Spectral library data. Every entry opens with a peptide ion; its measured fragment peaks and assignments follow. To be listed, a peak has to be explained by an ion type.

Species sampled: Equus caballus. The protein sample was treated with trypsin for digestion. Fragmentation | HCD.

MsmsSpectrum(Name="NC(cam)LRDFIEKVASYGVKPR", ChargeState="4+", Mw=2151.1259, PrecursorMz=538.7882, masses=[171.112, 175.119, 240.134, 255.144, 258.146, 272.172, 275.081, 278.681, 357.215, 368.885, 400.267, 403.731, 439.249, 488.784, 499.334, 534.533, 534.788, 552.828, 556.357, 617.350, 626.689, 659.290, 719.420, 806.445, 877.488, 919.446, 976.558, 1048.481], heights=[18, 43, 44, 17, 19, 71, 22, 16, 14, 12, 48, 27, 34, 40, 22, 23, 21, 21, 94, 35, 17, 32, 33, 43, 100, 25, 44, 33], annotation=["internal-VA", "y1", "internal-EK-H2O", "y2-NH3", "internal-EK", "y2", "b2", "y5++", "internal-EKV", "y10+++", "y3", "y7++", "y8++", "y9++", "y4", "precursor-NH3++++", "precursor-NH3++++ isotope", "y10++", "y5", "y11++", "y16+++", "b5", "y6", "y7", "y8", "b7", "y9", "b8"])
P(correct): 99%